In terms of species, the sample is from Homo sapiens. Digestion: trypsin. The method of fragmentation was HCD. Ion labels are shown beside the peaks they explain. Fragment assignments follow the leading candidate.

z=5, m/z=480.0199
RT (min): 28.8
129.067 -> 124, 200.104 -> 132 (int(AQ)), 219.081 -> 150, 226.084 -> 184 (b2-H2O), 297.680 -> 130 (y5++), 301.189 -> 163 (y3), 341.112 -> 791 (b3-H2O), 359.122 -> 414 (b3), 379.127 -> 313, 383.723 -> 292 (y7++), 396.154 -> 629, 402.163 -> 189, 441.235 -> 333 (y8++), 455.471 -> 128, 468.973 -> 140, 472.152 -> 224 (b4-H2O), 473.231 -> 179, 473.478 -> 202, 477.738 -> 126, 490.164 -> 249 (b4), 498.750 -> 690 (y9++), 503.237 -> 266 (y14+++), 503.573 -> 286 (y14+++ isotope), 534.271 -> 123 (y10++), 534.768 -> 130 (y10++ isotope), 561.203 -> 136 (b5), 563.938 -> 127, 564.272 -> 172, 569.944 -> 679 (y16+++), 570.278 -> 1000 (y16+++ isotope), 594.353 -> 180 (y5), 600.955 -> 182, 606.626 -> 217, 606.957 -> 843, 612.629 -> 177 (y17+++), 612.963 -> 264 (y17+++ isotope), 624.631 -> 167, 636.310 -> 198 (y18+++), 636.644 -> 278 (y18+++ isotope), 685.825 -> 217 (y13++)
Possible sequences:
* ENDMAQSLHSDTADDTAHRPGK | 0.99
Monoisotopic mass: 2395.0459 Da; Precursor error: +7.2 ppm; Share of listed intensity explained: 66%; Bond coverage: 12 of 21; Species: Homo sapiens; Measured neutral mass: 2395.063 Da; Stretches of unproven order: E1-D3, S7-L8, S10-T12, T16-A17, H18-R19, P20-K22